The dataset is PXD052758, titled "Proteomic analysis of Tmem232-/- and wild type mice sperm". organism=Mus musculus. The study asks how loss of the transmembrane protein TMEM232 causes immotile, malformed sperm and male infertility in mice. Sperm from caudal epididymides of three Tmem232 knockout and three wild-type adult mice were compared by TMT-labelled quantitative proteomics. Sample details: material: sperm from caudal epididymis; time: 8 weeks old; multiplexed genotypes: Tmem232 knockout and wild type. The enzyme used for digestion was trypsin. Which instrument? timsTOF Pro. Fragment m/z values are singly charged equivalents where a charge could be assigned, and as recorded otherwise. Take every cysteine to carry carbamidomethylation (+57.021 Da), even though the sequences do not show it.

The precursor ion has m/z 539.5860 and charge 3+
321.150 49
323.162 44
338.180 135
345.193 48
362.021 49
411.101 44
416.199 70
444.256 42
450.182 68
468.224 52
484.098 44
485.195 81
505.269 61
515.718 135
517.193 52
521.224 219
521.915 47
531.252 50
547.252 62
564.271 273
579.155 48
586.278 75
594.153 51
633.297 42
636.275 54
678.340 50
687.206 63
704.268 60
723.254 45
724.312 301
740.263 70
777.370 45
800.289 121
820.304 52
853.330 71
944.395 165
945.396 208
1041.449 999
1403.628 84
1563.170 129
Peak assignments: 321.150 [y(2)-NH3] | 338.180 [y(2)] | 521.224 [y(8)++] | 547.252 [y(4)-NH3] | 564.271 [y(4)] | 704.268 [int(PGYCPE)] | 724.312 [y(5)] | 944.395 [y(7)] | 1041.449 [y(8)] | 1403.628 [y(11)]
ID: NVFSKPGYCPEYR (confidence 0.99)
Modifications: only the fixed ones | Calculated mass: 1615.7453 Da | Explained intensity: 54% | Backbone bonds with an ion: 6 of 12 | Observed mass: 1615.736 Da